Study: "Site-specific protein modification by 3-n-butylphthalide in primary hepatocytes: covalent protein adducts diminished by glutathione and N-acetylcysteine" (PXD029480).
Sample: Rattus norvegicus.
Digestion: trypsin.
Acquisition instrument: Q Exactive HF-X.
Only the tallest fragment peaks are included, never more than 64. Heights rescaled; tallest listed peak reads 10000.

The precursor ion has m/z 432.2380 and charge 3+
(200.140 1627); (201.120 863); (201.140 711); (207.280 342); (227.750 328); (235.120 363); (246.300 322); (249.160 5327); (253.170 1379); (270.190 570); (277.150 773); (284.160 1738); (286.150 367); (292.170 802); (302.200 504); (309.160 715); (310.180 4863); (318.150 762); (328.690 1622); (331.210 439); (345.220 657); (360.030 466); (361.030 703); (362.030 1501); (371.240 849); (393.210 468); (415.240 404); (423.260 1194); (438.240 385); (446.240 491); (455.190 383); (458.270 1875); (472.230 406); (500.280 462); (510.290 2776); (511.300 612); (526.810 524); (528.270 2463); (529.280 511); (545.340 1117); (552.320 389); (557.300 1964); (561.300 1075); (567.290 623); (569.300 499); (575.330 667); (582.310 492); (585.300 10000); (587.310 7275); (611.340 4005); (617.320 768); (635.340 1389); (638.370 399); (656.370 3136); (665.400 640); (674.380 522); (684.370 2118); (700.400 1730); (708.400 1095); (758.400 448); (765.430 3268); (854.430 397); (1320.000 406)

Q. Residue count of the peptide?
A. Its length is 11 residues.

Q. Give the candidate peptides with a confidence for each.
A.
  IREEGVTSLYK 99%

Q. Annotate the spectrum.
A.
b5 585.300
y2 310.180
y5 611.340
a6 656.370
y4 510.290
b4 528.270
b6 684.370
a5 557.300
b2-NH3 253.170
y3 423.260
a3 371.240
b5-H2O 567.290
b2 270.190
y10-H2O++ 582.310
b7++ 393.210
a4 500.280
b8-H2O 854.430

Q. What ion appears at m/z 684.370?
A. m/z 684.370 corresponds to b6, i.e. the first 6 residues (IREEGV), charge 1+.

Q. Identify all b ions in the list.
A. b2, b4, b5, b6 and b7.

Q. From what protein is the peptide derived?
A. Mitochondrial carnitine/acylcarnitine carrier protein (Slc25a20, P97521), residues 257 to 267.

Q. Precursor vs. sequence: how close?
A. Referenced to the computed m/z of 432.2382, the error is -0.5 ppm.